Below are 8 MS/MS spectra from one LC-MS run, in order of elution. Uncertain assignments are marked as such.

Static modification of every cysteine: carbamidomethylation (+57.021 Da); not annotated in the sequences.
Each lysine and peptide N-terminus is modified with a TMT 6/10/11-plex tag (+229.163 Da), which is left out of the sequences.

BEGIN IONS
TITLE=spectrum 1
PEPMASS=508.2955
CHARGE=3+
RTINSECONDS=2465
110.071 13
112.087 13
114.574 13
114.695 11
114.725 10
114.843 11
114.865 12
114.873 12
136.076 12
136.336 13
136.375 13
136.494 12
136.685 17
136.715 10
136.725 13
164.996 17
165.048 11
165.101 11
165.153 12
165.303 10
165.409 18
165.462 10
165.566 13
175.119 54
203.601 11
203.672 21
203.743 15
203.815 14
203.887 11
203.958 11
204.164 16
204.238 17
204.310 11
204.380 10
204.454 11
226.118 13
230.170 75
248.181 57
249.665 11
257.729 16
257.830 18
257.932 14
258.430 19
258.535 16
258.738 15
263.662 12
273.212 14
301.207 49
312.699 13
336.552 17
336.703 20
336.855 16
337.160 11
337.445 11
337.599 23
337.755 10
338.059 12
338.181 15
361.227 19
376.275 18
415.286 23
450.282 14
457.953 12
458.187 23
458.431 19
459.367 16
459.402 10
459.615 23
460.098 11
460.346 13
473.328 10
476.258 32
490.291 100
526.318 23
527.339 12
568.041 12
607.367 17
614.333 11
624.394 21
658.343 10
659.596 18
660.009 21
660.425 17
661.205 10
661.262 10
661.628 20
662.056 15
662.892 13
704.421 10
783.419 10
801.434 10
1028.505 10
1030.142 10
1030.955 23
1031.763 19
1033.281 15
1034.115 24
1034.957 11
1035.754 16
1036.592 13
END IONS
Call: APQTSSPPPVRR isolated at M+1
Confidence in the match: fairly confident
Monoisotopic mass: 1520.8626 Da
Explained intensity: 20%
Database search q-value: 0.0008
Stretches of unproven order: P2-Q3, T4-S6, P9-R11
Matched peaks: 112.087 Imm-R-NH3; 175.119 y1; 230.170 tag ion; 273.212 a1; 301.207 b1; 312.699 y5++; 361.227 y6++; 526.318 b3; 527.339 y4; 607.367 y5-NH3; 624.394 y5; 704.421 y6-NH3; 783.419 b6-H2O; 801.434 b6

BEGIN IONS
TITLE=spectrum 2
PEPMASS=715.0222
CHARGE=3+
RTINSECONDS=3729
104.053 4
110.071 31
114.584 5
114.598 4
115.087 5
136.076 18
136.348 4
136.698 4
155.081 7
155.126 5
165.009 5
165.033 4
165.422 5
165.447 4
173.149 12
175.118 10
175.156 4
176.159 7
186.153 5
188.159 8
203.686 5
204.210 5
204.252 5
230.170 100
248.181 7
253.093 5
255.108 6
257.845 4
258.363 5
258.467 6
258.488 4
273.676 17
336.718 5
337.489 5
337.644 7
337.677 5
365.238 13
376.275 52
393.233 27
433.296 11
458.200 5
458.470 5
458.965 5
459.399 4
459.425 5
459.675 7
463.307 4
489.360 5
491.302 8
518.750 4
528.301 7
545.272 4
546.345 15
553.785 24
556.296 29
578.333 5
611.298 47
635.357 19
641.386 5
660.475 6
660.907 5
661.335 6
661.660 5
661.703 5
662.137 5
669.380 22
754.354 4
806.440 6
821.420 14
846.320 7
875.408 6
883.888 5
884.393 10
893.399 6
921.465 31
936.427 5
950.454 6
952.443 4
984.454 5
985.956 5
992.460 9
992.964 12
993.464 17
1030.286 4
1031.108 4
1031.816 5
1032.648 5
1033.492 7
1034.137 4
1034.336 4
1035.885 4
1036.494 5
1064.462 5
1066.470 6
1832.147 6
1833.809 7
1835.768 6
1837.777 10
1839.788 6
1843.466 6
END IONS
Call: YYLHDDREGEGSDK isolated at M+1
Confidence in the match: confident
Monoisotopic mass: 2141.0431 Da
Explained intensity: 54%
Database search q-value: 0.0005
Stretches of unproven order: G9-E10
Matched peaks: 110.071 Imm-H; 136.076 Imm-Y; 230.170 tag ion; 253.093 internal HD; 365.238 a1; 376.275 y1; 393.233 b1; 458.200 internal DREG; 491.302 y2; 518.750 b6++; 528.301 a2; 545.272 y8-NH3++; 553.785 y8++; 556.296 b2; 578.333 y3; 611.298 y9++; 635.357 y4; 641.386 a3; 669.380 b3; 754.354 b10++; 806.440 b4; 821.420 y6; 875.408 y13++; 883.888 b13++; 884.393 b13++ isotope; 921.465 b5; 950.454 y7; 1036.494 b6

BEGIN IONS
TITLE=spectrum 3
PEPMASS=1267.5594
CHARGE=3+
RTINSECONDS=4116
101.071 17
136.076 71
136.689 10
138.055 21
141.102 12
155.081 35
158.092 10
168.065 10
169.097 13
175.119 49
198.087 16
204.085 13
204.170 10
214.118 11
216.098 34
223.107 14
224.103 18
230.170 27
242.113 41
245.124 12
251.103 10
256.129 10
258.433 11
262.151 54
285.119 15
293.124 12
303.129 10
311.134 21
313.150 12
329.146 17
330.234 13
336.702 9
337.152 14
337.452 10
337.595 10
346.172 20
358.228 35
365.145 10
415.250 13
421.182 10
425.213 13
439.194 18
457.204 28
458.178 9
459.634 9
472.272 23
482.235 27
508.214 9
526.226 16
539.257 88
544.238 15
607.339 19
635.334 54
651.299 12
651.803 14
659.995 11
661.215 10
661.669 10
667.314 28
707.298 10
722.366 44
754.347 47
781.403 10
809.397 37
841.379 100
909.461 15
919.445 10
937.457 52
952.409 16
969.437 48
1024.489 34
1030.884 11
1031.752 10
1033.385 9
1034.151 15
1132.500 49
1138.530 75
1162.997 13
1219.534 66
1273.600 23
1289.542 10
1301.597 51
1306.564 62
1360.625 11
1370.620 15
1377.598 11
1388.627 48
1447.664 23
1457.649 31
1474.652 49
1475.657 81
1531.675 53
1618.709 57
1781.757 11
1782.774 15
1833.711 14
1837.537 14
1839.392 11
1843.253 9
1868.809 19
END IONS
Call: QGGYSSQSNYSSPGSSQSYSGPASSYQSSQGGYSR isolated at M+1
Confidence in the match: confident
Monoisotopic mass: 3798.6469 Da
Explained intensity: 83%
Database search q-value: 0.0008
Stretches of unproven order: P13-Q17
Matched peaks: 101.071 Imm-Q; 136.076 Imm-Y; 141.102 internal PA-CO; 155.081 internal PG; 158.092 y1-NH3; 169.097 internal PA; 175.119 y1; 198.087 internal SQ-H2O; 216.098 internal SQ; 223.107 internal YS-CO; 224.103 internal SPG-H2O; 230.170 tag ion; 242.113 internal SPG; 245.124 y2-NH3; 251.103 internal YS; 256.129 internal PAS; 262.151 y2; 285.119 internal SSQ-H2O; 303.129 internal SSQ; 313.150 internal SGPA; 329.146 internal SSPG; 330.234 a1; 358.228 b1; 365.145 internal SNY; 415.250 b2; 425.213 y3; 457.204 internal PGSSQ; 472.272 b3; 482.235 y4; 539.257 y5; 544.238 internal PGSSQS; 607.339 a4; 635.334 b4; 667.314 y6; 722.366 b5; 754.347 y7; 781.403 a6; 809.397 b6; 841.379 y8; 909.461 a7; 919.445 b7-H2O; 937.457 b7; 952.409 y9-NH3; 969.437 y9; 1024.489 b8; 1132.500 y10; 1138.530 b9; 1162.997 y23++; 1219.534 y11; 1273.600 a10; 1289.542 y12-NH3; 1301.597 b10; 1306.564 y12; 1360.625 a11; 1370.620 b11-H2O; 1377.598 y13; 1388.627 b11; 1447.664 a12; 1457.649 b12-H2O; 1474.652 y14; 1475.657 b12; 1531.675 y15; 1618.709 y16; 1781.757 y17; 1782.774 y17 isotope; 1868.809 y18

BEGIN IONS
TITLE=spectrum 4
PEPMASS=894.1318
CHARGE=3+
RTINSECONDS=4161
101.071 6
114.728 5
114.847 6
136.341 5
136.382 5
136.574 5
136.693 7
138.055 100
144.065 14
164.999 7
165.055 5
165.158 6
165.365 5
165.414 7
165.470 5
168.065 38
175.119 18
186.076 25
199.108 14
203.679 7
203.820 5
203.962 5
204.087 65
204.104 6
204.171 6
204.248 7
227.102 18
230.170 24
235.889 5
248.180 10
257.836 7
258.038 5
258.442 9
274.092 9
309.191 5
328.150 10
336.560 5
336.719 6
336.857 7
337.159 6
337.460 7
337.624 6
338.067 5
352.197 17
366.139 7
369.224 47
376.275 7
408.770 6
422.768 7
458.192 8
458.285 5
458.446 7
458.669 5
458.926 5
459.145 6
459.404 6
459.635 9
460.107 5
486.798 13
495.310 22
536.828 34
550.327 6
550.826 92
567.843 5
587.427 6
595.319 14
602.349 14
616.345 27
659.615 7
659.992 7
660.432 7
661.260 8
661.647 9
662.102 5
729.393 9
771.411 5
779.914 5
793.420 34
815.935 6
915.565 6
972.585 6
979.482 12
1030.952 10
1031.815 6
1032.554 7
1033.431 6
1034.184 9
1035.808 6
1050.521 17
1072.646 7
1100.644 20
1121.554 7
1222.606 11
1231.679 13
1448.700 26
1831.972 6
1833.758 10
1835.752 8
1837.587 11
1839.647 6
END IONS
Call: KEQAGQMPETAAGEPTPEPPR isolated at M+1
Confidence in the match: confident
Monoisotopic mass: 2678.3740 Da
Explained intensity: 38%
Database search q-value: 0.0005
Stretches of unproven order: E2-Q3, P8-E9, G13-E14, P15-T16, P17-E18
Matched peaks: 101.071 Imm-Q; 175.119 y1; 230.170 tag ion; 328.150 internal PET; 352.197 y3-NH3; 369.224 y3; 422.768 b3++; 458.285 b4++; 486.798 b5++; 550.826 b6++; 587.427 b1; 595.319 y5; 616.345 b7++; 729.393 b9++; 771.411 b10-NH3++; 779.914 b10++; 793.420 y7; 915.565 b4; 972.585 b5; 979.482 y9; 1050.521 y10; 1072.646 a6; 1100.644 b6; 1121.554 y11; 1222.606 y12; 1231.679 b7; 1448.700 y14

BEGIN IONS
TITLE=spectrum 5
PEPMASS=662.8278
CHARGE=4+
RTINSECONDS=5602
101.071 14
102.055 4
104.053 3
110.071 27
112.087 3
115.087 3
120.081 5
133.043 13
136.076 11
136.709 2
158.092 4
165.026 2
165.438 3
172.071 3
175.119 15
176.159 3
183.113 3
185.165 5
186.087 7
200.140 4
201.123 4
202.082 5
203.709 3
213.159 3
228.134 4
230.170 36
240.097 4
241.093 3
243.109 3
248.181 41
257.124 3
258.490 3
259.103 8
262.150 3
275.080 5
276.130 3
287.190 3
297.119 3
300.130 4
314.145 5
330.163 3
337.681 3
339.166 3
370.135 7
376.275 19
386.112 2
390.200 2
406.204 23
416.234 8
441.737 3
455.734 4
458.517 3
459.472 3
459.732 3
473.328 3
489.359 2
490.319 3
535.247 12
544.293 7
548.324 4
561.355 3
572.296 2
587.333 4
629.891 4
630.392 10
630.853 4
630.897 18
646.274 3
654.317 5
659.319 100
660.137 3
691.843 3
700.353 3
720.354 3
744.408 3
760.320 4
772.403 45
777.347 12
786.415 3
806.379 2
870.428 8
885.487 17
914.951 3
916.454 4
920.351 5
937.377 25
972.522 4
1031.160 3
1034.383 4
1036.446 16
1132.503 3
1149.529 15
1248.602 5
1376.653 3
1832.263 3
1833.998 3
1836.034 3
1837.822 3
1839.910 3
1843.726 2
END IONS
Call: GEQDLISNGQQVLVCNQEGSSR isolated at M+1
Confidence in the match: confident
Monoisotopic mass: 2646.2870 Da
Explained intensity: 62%
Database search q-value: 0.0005
Stretches of unproven order: N8-Q10, N16-Q17, G19-S20
Matched peaks: 101.071 Imm-Q; 102.055 Imm-E; 112.087 Imm-R-NH3; 133.043 Imm-C(cam); 158.092 y1-NH3; 172.071 internal NG; 175.119 y1; 183.113 internal IS-H2O; 185.165 internal VL-CO; 186.087 internal GQ; 200.140 internal QV-CO; 201.123 internal IS; 202.082 internal SN; 213.159 internal VL; 228.134 internal QV; 230.170 tag ion; 241.093 internal SNG-H2O; 243.109 internal NQ; 257.124 internal QQ; 259.103 internal SNG; 262.150 y2; 275.080 internal CN; 287.190 b1; 300.130 internal NGQ; 314.145 internal GQQ; 406.204 y4; 416.234 b2; 535.247 y5; 544.293 b3; 646.274 y6-NH3; 659.319 b4; 744.408 a5; 760.320 y7-NH3; 772.403 b5; 777.347 y7; 885.487 b6; 920.351 y8-NH3; 937.377 y8; 972.522 b7; 1036.446 y9; 1132.503 y10-NH3; 1149.529 y10; 1248.602 y11; 1376.653 y12

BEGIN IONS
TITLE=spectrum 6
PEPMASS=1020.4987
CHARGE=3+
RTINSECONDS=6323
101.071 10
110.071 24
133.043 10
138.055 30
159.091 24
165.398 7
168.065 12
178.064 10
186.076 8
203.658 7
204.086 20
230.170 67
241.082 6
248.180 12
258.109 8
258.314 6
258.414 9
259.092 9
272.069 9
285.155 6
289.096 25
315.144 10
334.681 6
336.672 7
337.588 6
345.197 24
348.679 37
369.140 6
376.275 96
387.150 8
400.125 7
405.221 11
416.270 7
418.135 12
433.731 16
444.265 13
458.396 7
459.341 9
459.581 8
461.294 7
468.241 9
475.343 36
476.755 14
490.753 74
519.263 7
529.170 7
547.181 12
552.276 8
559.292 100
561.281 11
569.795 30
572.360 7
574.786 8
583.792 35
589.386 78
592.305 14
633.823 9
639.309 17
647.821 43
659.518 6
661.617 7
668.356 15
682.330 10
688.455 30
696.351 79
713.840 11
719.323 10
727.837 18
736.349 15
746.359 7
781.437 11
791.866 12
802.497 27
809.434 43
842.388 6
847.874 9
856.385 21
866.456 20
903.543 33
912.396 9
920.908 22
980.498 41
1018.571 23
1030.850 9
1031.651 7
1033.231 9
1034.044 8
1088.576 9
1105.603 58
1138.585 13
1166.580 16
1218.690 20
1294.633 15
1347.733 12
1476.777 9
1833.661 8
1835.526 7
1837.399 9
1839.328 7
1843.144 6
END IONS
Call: DVDHLGNWQCQEEISDTNVNVK isolated at M+1
Confidence in the match: confident
Monoisotopic mass: 3057.4868 Da
Explained intensity: 77%
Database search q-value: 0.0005
Stretches of unproven order: none
Matched peaks: 101.071 Imm-Q; 110.071 Imm-H; 133.043 Imm-C(cam); 159.091 Imm-W; 230.170 tag ion; 241.082 internal EE-H2O; 258.109 internal QE; 259.092 internal EE; 285.155 internal LGN; 289.096 internal QC; 315.144 internal WQ; 345.197 b1; 348.679 b4++; 369.140 internal QEE-H2O; 376.275 y1; 387.150 internal QEE; 400.125 internal CQE-H2O; 405.221 b5++; 416.270 a2; 418.135 internal CQE; 433.731 b6++; 444.265 b2; 475.343 y2; 490.753 b7++; 547.181 internal CQEE; 559.292 b3; 572.360 y3-NH3; 574.786 b8-H2O++; 583.792 b8++; 589.386 y3; 639.309 b9-NH3++; 647.821 b9++; 668.356 a4; 688.455 y4; 696.351 b4; 719.323 b10-NH3++; 727.837 b10++; 781.437 a5; 791.866 b11++; 802.497 y5; 809.434 b5; 847.874 b12-NH3++; 856.385 b12++; 866.456 b6; 903.543 y6; 912.396 b13-NH3++; 920.908 b13++; 980.498 b7; 1018.571 y7; 1088.576 y8-NH3; 1105.603 y8; 1138.585 a8; 1166.580 b8; 1218.690 y9; 1294.633 b9; 1347.733 y10; 1476.777 y11

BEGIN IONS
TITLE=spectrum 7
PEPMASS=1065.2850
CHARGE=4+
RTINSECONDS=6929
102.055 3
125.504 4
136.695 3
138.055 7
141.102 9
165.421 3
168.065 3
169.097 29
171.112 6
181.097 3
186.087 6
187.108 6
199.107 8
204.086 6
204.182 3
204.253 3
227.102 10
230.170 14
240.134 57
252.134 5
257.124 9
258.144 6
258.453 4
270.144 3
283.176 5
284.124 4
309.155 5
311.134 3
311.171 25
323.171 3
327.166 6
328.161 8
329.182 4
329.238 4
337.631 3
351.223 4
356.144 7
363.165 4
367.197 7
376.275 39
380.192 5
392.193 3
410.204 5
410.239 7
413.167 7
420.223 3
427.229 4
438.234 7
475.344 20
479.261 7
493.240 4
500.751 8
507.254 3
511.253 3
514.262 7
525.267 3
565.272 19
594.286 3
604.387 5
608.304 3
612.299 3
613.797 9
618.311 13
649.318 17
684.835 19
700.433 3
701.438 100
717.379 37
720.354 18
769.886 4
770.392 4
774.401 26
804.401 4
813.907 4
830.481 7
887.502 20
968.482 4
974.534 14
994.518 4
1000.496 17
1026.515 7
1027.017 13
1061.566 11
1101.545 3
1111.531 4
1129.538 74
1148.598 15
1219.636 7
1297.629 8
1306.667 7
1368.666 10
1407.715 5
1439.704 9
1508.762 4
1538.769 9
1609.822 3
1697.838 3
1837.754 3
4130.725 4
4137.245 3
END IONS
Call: VCEVGPEEPAAAVSVAANAAPTPAASTTTSASSSGEPEVK isolated at M+2
Confidence in the match: leaning
Not ruled out: VCEVGPEEPAAAVSVAAN(+0.98)AAPTPAASTTTSASSSGEPEVK isolated at M+1 (doubtful)
Deamidation and a 13C precursor both add about 1 Da.
Matched peaks for the leading candidate: 102.055 Imm-E; 141.102 internal PA-CO; 169.097 internal PA; 171.112 internal AV; 181.097 internal PT-H2O; 186.087 internal AN; 187.108 internal VS; 199.107 internal PT; 227.102 internal PE; 230.170 tag ion; 240.134 internal PAA; 252.134 internal APT-H2O; 257.124 internal AAN; 258.144 internal AVS; 270.144 internal APT; 284.124 internal GPE; 311.171 internal PAAA; 327.166 internal PAAS; 328.161 internal AANA; 329.182 internal AAVS; 329.238 b1; 351.223 y4++; 356.144 internal PEE; 367.197 internal APTP; 376.275 y1; 410.239 internal PAAAV; 413.167 internal GPEE; 438.234 internal PTPAA; 475.344 y2; 479.261 y7-NH3++; 525.267 internal PTPAAS; 604.387 y3; 618.311 b3; 701.438 y4; 717.379 b4; 774.401 b5; 830.481 y5; 887.502 y6; 968.482 y18++; 974.534 y7; 1000.496 b7; 1061.566 y8; 1101.545 a8; 1111.531 b8-H2O; 1129.538 b8; 1148.598 y9; 1219.636 y10; 1297.629 b10; 1306.667 y11; 1368.666 b11; 1407.715 y12; 1439.704 b12; 1508.762 y13; 1538.769 b13; 1609.822 y14

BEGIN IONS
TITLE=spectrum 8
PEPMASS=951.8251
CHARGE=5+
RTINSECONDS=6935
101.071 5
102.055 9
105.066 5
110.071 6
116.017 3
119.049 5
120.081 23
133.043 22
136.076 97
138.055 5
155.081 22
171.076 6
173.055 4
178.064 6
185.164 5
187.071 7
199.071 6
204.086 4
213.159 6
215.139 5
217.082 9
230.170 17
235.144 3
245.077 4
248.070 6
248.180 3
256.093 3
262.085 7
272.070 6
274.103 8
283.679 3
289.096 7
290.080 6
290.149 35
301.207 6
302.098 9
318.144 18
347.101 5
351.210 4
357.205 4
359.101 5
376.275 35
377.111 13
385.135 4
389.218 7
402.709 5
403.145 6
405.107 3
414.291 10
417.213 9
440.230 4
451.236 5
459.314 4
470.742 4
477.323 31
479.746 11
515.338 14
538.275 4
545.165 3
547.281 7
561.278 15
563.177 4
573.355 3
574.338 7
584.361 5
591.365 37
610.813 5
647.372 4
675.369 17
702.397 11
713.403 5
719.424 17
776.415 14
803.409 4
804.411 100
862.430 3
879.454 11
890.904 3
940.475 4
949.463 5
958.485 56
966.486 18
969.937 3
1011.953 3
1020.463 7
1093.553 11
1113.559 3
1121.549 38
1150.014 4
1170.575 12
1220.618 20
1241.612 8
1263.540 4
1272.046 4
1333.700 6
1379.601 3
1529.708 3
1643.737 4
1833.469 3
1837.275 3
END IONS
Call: ALTCEPGYVLTDGECTDVDECVTGTHNCQAGFSCQNTK isolated at M+2
Confidence in the match: confident
Monoisotopic mass: 4752.0912 Da
Explained intensity: 84%
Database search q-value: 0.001
Stretches of unproven order: P6-G7, T11-V18, D19-E20, C21-V22, G24-T25, C28-Q29
Matched peaks: 101.071 Imm-Q; 102.055 Imm-E; 110.071 Imm-H; 120.081 Imm-F; 133.043 Imm-C(cam); 136.076 Imm-Y; 155.081 internal PG; 173.055 internal DG; 185.164 internal VL-CO; 187.071 internal GE; 199.071 internal TD-H2O; 213.159 internal VL; 215.139 internal LT; 217.082 internal TD; 230.170 tag ion; 245.077 internal DE; 248.070 internal SC; 256.093 internal TDG-H2O; 262.085 internal TC; 272.070 internal CE-H2O; 274.103 internal TDG; 289.096 internal CQ; 290.080 internal CE; 301.207 b1; 302.098 internal DGE; 318.144 internal PGY; 347.101 internal GEC; 351.210 y4-H2O++; 359.101 internal CTD-H2O; 376.275 y1; 377.111 internal CTD; 403.145 internal TDGE; 405.107 internal DEC; 414.291 b2; 417.213 internal PGYV; 440.230 y5++; 459.314 y2-H2O; 477.323 y2; 515.338 b3; 573.355 y3-H2O; 574.338 y3-NH3; 591.365 y3; 647.372 a4; 675.369 b4; 702.397 y4-NH3; 719.424 y4; 776.415 a5; 804.411 b5; 862.430 y5-NH3; 879.454 y5; 890.904 y13++; 940.475 b7-H2O; 949.463 y6-NH3; 958.485 b7; 966.486 y6; 969.937 y15++; 1011.953 y16-NH3++; 1020.463 y16++; 1093.553 a8; 1113.559 y7; 1121.549 b8; 1150.014 y18++; 1170.575 y8; 1220.618 b9; 1241.612 y9; 1263.540 y20-NH3++; 1272.046 y20++; 1333.700 b10; 1529.708 y11; 1643.737 y12

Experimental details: Species: Mus musculus. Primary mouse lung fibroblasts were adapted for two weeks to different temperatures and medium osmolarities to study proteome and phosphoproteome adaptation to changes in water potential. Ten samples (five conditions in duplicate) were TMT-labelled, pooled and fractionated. The sample was digested using trypsin. Instrument: Q Exactive (fragmentation by HCD).